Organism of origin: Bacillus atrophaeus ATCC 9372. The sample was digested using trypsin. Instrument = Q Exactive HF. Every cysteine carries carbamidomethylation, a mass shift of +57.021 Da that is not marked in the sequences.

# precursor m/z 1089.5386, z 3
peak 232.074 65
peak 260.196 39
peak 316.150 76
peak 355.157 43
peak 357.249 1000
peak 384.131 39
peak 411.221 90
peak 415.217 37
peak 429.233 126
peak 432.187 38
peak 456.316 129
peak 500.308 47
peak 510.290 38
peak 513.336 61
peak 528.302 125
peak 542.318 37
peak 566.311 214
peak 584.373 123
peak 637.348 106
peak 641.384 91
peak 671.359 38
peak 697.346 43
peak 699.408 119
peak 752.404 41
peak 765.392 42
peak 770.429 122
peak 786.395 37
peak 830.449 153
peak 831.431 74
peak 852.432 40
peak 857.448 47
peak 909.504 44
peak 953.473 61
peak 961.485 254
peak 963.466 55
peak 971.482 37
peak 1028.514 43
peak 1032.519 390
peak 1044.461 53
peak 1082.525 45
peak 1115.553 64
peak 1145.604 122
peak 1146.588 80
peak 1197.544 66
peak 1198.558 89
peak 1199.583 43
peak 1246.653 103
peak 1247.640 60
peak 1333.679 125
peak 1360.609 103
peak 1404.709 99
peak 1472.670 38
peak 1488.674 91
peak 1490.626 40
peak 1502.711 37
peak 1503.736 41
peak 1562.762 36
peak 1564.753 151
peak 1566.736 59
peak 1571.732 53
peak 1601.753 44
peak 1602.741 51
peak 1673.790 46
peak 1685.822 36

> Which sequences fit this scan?
LVSEVLESNGSTSQASICASTLAMMDAGVPIK
ID confidence: near certain, 99%

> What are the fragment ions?
232.07	internal CA
260.20	y2+
316.15	internal VSE
357.25	y3+
411.22	b4-H2O+
415.22	internal VSEV
429.23	b4+
432.19	internal ASIC
456.32	y4+
500.31	a5+
510.29	b5-H2O+
513.34	y5+
528.30	b5+
584.37	y6+
641.38	b6+
699.41	y7+
752.40	b7-H2O+
770.43	b7+
830.45	y8+
857.45	b8+
961.49	y9+
1028.51	b10+
1032.52	y10+
1115.55	b11+
1145.60	y11+
1199.58	b12-NH3+
1246.65	y12+
1333.68	y13+
1404.71	y14+
1502.71	b15+
1564.75	y15+
1571.73	b16-H2O+
1685.82	b17-NH3+

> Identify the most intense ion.
The ion at m/z 357.249 is y3+, corresponding to the last 3 residues (PIK), charge 1+.